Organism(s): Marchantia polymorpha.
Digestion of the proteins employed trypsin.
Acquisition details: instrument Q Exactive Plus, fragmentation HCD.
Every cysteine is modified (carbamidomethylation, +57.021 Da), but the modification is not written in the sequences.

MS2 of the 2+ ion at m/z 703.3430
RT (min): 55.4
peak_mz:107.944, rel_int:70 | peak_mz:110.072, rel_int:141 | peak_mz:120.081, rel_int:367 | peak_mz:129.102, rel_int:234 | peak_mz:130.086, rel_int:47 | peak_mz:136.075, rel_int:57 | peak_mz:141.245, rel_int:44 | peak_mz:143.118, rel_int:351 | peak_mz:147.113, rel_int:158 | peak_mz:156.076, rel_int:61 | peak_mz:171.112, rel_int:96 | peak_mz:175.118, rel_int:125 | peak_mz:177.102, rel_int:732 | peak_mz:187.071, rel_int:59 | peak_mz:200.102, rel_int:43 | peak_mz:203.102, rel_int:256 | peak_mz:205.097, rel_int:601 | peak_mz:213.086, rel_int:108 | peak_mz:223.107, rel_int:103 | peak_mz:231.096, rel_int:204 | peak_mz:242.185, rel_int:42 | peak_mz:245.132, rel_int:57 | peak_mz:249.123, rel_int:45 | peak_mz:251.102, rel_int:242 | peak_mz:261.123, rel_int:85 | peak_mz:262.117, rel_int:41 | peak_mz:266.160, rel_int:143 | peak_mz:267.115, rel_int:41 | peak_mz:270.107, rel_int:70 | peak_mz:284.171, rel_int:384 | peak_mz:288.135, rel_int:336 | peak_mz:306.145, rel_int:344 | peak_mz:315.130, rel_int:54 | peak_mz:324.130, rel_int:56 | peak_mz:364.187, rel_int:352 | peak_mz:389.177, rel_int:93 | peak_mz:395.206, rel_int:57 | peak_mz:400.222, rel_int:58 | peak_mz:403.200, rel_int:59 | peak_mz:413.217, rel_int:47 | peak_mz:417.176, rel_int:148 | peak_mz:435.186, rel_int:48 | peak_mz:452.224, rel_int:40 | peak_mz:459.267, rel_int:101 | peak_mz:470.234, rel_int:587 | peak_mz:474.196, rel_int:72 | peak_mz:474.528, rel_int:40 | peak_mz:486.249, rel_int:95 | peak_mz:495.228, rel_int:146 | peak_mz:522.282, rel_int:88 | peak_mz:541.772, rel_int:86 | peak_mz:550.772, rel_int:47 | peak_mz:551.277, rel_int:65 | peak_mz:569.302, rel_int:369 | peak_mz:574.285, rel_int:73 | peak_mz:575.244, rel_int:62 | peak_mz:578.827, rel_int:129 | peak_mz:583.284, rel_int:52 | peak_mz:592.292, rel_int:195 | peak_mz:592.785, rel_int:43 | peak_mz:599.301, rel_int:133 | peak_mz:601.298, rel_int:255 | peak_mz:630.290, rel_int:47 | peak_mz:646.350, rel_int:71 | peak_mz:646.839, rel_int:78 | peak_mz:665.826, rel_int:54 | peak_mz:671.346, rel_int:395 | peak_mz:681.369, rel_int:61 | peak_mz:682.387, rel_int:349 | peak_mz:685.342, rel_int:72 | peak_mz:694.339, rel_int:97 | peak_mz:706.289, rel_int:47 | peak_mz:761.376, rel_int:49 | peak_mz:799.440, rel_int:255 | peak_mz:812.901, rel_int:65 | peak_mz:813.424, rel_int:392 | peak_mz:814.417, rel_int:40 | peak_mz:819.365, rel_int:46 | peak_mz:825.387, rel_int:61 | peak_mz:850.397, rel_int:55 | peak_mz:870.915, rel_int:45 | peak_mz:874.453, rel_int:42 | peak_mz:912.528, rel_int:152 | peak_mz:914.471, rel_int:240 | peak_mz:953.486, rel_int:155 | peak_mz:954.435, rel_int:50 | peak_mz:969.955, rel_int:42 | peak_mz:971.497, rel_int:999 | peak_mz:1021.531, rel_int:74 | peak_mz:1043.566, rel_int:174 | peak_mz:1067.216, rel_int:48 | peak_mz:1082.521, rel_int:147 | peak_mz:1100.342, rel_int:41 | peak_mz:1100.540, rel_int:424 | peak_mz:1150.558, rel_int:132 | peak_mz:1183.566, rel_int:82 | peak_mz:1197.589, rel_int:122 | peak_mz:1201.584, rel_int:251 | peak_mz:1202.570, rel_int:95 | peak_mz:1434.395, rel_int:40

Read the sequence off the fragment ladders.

The precursor is at m/z 703.3430, its charge is 2+, and its neutral mass is 1404.671 Da.

y series, read from the C-terminus, beginning at water plus a proton (19.018):
y1 147.113: +128.095 = K
y2 284.171: +137.058 = H
y3 413.217: +129.046 = E
y4 470.234: +57.017 = G
y5 569.302: +99.068 = V
y6 682.387: +113.085 = L/I
y7 813.424: +131.037 = M
y8 914.471: +101.047 = T
y9 971.497: +57.026 = G
y10 1100.540: +129.043 = E
y11 1201.584: +101.044 = T
From: last y ion; to: whole peptide (MH+); difference: 204.09 = a gap consistent with F + G

b ladder, starting at 1.007 for a proton, read from the N-terminus:
b2 205.097: +204.090 = a gap consistent with F + G
b3 306.145: +101.048 = T
b4 435.186: +129.041 = E

What the steps support is [204.090 Da]TEGTMLVGEHK; they leave the rest open. Each L may be isoleucine.

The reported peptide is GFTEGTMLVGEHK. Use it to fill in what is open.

204.090: GF, 204.090 by calculation
Its calculated mass is 1404.671 Da, and the precursor gives 1404.671.

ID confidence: 0.99
Fragment ions: immonium H 110.072; immonium F 120.081; y(1)-H2O 129.102; y(1)-NH3 130.086; y(1) 147.113; a(2) 177.102; EG internal 187.071; TE-CO internal 203.102; b(2) 205.097; TE-H2O internal 213.086; TE internal 231.096; ML internal 245.132; FT internal 249.123; y(2)-H2O 266.160; y(2) 284.171; b(3)-H2O 288.135; b(3) 306.145; GEH internal 324.130; y(3)-H2O 395.206; GTML internal 403.200; y(3) 413.217; b(4)-H2O 417.176; b(4) 435.186; y(4)-H2O 452.224; y(4) 470.234; b(5)-H2O 474.196; y(9) 2+ 486.249; y(10)-H2O 2+ 541.772; y(10) 2+ 550.772; y(5) 569.302; b(6)-H2O 575.244; y(11)-H2O 2+ 592.292; y(11)-NH3 2+ 592.785; y(11) 2+ 601.298; b(12) 2+ 630.290; y(12)-H2O 2+ 665.826; y(6) 682.387; precursor-H2O 2+ 694.339; b(7)-H2O 706.289; y(7) 813.424; b(8)-H2O 819.365; y(8) 914.471; y(9)-H2O 953.486; y(9) 971.497; y(10)-H2O 1082.521; y(10) 1100.540; y(11)-H2O 1183.566; y(11) 1201.584